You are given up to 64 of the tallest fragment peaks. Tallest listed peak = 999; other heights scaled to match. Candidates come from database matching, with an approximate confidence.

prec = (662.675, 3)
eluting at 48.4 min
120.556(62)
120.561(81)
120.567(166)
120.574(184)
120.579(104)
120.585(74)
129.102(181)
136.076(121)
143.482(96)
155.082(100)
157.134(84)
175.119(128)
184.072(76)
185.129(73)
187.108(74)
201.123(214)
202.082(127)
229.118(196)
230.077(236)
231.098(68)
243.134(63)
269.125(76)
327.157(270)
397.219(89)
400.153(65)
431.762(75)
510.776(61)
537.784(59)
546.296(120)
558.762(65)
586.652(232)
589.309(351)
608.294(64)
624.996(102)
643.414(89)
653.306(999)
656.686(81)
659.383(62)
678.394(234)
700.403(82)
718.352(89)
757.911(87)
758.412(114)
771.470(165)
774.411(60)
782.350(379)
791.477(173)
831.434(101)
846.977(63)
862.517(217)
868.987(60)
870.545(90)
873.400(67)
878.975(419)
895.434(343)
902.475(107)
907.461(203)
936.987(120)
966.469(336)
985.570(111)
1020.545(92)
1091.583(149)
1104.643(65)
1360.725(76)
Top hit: NDPGNKPALIALEPM(ox)YAR
ID confidence: probable, 90%
Alternative assignments: nothing close
PTMs: oxidation on M15; Theoretical neutral mass: 1985.0040 Da; Matched intensity: 57%; Bond coverage: 8 of 17; Specificity: one end was not made by the enzyme
Annotated peaks: 136.08 (imm. Y) | 155.08 (int(PG)) | 157.13 (int(AL-CO)) | 175.12 (y1) | 185.13 (int(AL)) | 202.08 (a2) | 230.08 (b2) | 243.13 (int(LE)) | 269.13 (int(PGN)) | 327.16 (y5 2+) | 397.22 (int(PGNK)) | 510.78 (b10 2+) | 537.78 (b11-NH3 2+) | 546.30 (b11 2+) | 589.31 (y5-CH4SO) | 653.31 (y5) | 718.35 (y6-CH4SO) | 782.35 (y6) | 831.43 (y7-CH4SO) | 846.98 (y16-CH4SO 2+) | 878.98 (y16 2+) | 895.43 (y7) | 902.48 (y8-CH4SO) | 907.46 (b9) | 966.47 (y8) | 1020.55 (b10) | 1091.58 (b11) | 1360.73 (y12)

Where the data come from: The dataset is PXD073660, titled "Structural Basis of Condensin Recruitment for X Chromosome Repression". The biological source of the sample is Caenorhabditis elegans. The sample: treatment: BS3 cross-linking; dose: 0.5 mM BS3; extract: in-gel trypsin digest of cross-linked bands. The proteins had been digested by trypsin. These spectra were measured on Orbitrap Ascend.